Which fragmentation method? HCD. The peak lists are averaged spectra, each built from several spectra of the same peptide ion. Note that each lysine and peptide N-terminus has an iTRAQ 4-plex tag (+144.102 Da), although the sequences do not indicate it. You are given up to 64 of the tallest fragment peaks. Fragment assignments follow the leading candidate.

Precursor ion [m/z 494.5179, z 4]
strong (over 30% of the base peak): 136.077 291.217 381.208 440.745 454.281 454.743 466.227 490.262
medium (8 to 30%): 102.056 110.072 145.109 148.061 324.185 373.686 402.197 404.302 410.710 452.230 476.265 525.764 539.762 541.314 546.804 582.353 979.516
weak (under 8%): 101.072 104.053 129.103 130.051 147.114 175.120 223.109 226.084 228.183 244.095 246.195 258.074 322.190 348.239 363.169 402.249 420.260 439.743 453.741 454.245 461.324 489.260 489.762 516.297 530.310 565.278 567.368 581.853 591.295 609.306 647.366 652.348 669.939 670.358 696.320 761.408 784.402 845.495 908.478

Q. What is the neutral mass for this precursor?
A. Taking the proton mass 1.00728 off the m/z and then multiplying by 4 gives 1974.042 Da.

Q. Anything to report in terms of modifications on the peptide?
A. Modifications to report: none.

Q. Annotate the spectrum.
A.
- y1, 291.217
- b6(2+), 490.262
- b5(2+), 454.743
- immonium Y, 136.077
- y2, 454.281
- b4(2+), 381.208
- y3, 541.314
- b7(2+), 546.804
- b3(2+), 324.185
- immonium E, 102.056
- whole tag, 145.109
- b6, 979.516
- internal-NE-H2O, 226.084
- b4, 761.408
- internal-NE, 244.095
- b3, 647.366
- y4, 670.358
- b5, 908.478
- y4-H2O, 652.348
- y5, 784.402

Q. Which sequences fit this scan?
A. KDDNFALVNESYK [99%]

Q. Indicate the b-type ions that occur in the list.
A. b3, b4, b5, b6 and b7.

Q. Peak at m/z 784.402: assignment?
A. m/z 784.402 is labelled y5, which refers to the last 5 residues (NESYK), charge 1+.

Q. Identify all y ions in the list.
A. y1, y2, y3, y4 and y5.